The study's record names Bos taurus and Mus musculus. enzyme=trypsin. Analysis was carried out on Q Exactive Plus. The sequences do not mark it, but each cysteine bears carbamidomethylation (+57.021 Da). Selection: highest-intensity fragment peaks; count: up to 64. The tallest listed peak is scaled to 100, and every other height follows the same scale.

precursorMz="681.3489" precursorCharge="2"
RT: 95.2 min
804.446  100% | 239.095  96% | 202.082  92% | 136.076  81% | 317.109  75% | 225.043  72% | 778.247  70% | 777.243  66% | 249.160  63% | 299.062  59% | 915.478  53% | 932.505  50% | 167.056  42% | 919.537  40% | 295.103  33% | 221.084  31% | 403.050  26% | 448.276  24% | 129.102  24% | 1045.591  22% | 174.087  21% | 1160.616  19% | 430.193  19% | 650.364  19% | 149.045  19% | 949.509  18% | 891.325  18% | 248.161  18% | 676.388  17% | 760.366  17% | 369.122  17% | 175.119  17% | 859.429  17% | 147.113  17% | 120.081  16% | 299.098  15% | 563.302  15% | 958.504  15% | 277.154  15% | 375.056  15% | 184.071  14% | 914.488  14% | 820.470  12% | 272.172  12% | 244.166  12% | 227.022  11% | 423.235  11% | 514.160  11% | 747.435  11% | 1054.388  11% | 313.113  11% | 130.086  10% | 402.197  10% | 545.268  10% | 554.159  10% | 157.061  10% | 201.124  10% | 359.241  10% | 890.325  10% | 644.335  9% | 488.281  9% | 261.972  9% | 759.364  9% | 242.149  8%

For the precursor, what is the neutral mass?
Neutral mass: 1360.683 Da; formula: (m/z − 1.00728) × 2.

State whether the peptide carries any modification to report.
No, there is none to report.

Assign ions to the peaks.
y1-H2O 129.102
y1-NH3 130.086
y1 147.113
a2 174.087
b2-H2O 184.071
b2 202.082
internal GAL 242.149
y2 248.161
b3-H2O 299.098
b3 317.109
a4 402.197
b4 430.193
y4 448.276
y5 563.302
y6 676.388
y8 804.446
y9-H2O 914.488
y9-NH3 915.478
y9 932.505
y10 1045.591
y11 1160.616

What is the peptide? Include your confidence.
NSDIQGALDSITK
Certainty: high